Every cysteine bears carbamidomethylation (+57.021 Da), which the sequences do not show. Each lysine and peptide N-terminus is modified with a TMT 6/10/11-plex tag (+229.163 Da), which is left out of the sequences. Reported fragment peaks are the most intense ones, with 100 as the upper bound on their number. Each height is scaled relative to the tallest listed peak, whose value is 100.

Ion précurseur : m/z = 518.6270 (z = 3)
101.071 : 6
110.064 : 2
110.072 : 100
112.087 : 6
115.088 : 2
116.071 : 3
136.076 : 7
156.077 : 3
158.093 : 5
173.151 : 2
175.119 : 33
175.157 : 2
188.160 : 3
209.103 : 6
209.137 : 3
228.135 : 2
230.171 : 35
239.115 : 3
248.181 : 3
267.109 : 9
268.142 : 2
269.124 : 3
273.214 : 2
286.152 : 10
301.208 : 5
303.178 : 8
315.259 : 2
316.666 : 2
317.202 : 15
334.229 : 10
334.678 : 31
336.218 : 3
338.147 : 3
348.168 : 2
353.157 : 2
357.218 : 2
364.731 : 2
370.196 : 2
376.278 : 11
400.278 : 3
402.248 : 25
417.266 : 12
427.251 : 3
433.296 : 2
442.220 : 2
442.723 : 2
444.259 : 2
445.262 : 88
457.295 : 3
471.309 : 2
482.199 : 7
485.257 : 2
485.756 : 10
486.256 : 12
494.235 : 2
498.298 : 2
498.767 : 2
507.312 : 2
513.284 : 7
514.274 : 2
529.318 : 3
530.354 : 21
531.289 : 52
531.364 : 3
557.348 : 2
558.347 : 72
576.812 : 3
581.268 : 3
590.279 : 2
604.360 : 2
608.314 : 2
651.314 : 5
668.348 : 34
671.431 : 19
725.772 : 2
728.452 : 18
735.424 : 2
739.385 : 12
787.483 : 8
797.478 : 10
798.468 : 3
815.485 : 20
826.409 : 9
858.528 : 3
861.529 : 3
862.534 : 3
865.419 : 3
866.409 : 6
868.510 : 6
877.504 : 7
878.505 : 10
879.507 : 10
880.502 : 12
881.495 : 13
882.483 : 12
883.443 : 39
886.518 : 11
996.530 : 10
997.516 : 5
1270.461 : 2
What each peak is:
  110.07 Imm-H
  445.26 b2
  558.35 b3
  531.29 y4
  883.44 y8
  230.17 cleaved tag
  668.35 y5
  175.12 y1
  334.68 y5^2
  402.25 y3
  530.35 a3
  815.49 b6
  671.43 b4
  728.45 b5
  317.20 b1
  739.39 y6
  417.27 a2
  886.52 b7
  286.15 y2-17
  996.53 y9
  797.48 b6-18
  826.41 y7
  267.11 int HE
  303.18 y2
  513.28 y4-18
  209.10 int AH
  112.09 Imm-R-17
  866.41 y8-17
  101.07 Imm-Q
  868.51 b7-18
  158.09 y1-17
  239.12 int HE-28
  338.15 int AHE
  427.25 b2-18
  858.53 a7
  576.81 b9^2
  370.20 y6^2
  442.72 y8^2 iso1
  353.16 int GSAH
  442.22 y8^2
  494.24 int HEVQ
  228.14 int VQ
  498.77 y9^2
Top candidate: SQLLGSAHEVQR
Certainty: 0.99
Monoisotopic mass: 1552.8524 Da
Mass error: +4.3 ppm
Share of listed intensity explained: 76%
Observed mass: 1552.859 Da

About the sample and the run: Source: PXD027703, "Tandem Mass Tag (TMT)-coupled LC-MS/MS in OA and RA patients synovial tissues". The sample comes from Homo sapiens. Recorded for this sample: run type: fraction series; material: synovial tissue; mixed groups: rheumatoid arthritis pools and osteoarthritis pools; extract: high pH reversed-phase peptide fraction. Enzyme used for proteolysis: trypsin. Instrument and fragmentation method: Q Exactive, HCD.